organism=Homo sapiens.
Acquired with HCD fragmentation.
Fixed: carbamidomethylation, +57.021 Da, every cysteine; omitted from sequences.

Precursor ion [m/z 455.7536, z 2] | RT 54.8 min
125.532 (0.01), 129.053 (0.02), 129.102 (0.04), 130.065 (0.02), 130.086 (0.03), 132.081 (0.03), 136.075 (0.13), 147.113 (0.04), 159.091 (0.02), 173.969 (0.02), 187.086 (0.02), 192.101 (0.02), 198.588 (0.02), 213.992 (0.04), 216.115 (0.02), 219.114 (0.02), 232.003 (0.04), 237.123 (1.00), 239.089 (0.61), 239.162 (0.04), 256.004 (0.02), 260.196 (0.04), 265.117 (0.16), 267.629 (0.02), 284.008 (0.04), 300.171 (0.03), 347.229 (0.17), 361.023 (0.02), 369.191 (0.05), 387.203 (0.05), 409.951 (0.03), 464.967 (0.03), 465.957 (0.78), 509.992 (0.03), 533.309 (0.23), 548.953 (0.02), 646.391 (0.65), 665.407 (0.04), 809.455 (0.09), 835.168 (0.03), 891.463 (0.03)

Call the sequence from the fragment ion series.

Since the precursor at m/z 455.7536 has charge 2+, its neutral mass is 909.493 Da.

y ions: C-terminus first, starting mass water plus a proton (19.018):
y1 147.113: +128.095 = K
y2 260.196: +113.083 = L/I
y3 347.229: +87.033 = S
y4 533.309: +186.080 = W
y5 646.391: +113.082 = L/I
y6 809.455: +163.064 = Y
Remainder from the last y ion to MH+: 101.04 = T

The peptide matched here is TYLWSLK; its mass is calculated as 909.496 Da. Telling L from I takes more than these masses.

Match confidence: secure
Peaks accounted for: 147.113 -> y1 | 260.196 -> y2 | 347.229 -> y3 | 533.309 -> y4 | 646.391 -> y5 | 809.455 -> y6 | 265.117 -> b2 | 129.102 -> y1-H2O | 130.086 -> y1-NH3 | 237.123 -> a2 | 300.171 -> internal LW | 369.191 -> internal LWS-H2O | 387.203 -> internal LWS | 136.075 -> imm(Y) | 159.091 -> imm(W)